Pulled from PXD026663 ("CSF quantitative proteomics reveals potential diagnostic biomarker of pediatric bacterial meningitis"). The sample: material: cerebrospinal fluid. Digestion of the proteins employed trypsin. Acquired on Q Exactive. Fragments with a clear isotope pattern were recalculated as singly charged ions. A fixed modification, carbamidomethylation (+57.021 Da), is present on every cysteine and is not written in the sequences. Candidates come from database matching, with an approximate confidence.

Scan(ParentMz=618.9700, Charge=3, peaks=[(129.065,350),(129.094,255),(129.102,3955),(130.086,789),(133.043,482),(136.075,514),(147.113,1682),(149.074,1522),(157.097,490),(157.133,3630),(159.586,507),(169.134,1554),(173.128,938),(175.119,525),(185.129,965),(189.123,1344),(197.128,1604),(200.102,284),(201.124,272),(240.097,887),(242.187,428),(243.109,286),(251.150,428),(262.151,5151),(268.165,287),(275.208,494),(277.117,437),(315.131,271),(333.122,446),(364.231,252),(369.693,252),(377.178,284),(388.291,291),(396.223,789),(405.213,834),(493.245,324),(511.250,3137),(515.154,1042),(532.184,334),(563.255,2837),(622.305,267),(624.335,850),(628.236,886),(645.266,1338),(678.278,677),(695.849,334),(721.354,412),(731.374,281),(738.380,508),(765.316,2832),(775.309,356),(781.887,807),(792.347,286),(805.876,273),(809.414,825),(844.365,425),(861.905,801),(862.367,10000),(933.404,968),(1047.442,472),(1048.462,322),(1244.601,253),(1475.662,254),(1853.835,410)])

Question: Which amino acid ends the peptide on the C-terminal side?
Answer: Arginine, written R.

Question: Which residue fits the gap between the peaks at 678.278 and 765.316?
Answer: Observed 87.038, residue mass 87.032, matched to serine (S).

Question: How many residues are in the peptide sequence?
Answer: Residues: 17.

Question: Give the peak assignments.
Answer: 157.133 = a2, 169.134 = int. PV-CO, 175.119 = y1, 185.129 = b2, 197.128 = int. PV, 200.102 = int. AQ, 262.151 = y2, 268.165 = int. PVA, 315.131 = int. AQD, 377.178 = y3, 396.223 = int. PVAQ, 511.250 = int. PVAQD, 563.255 = y4, 624.335 = int. PVAQDL, 678.278 = y5, 765.316 = y6, 844.365 = y7-H2O, 862.367 = y7, 933.404 = y8, 1047.442 = y9

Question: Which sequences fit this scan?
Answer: AIPVAQDLNAPSDWDSR (confidence 99%)

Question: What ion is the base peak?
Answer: The ion y7 gives the peak at m/z 862.367; it corresponds to the last 7 residues (PSDWDSR), charge 1+.